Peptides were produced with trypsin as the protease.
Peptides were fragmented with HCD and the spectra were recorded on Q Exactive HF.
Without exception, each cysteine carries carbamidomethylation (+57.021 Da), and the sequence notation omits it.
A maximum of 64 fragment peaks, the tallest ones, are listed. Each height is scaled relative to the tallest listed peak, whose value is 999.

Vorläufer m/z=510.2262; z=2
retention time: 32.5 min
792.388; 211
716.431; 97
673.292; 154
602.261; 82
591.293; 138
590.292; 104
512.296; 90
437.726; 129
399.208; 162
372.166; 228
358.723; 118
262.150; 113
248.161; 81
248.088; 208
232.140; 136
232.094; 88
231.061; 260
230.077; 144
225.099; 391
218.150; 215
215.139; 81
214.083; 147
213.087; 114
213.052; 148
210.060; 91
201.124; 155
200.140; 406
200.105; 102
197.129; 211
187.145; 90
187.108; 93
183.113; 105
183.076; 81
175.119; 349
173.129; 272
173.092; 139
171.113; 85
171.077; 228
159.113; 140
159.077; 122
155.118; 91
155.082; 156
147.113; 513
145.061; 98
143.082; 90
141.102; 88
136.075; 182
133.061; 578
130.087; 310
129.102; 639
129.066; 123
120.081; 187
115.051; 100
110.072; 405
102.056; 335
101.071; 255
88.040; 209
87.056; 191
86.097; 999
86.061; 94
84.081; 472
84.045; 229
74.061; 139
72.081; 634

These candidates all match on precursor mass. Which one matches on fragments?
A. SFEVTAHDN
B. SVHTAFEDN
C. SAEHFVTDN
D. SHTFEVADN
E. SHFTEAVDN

The peptide is SHFTEAVDN (E). Compare the matched b and y ions: 2 for A, 3 for B, 3 for C, 4 for D and 6 for E.

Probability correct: 99%
Annotation: V immonium (72.081); T immonium (74.061); E-H2O immonium (84.045); N immonium (87.056); D immonium (88.040); E immonium (102.056); H immonium (110.072); y1-H2O+ (115.051); F immonium (120.081); y1+ (133.061); b2+ (225.099); y2-H2O+ (230.077); y2-NH3+ (231.061); y2+ (248.088); b3+ (372.166); b5+ (602.261); b6+ (673.292)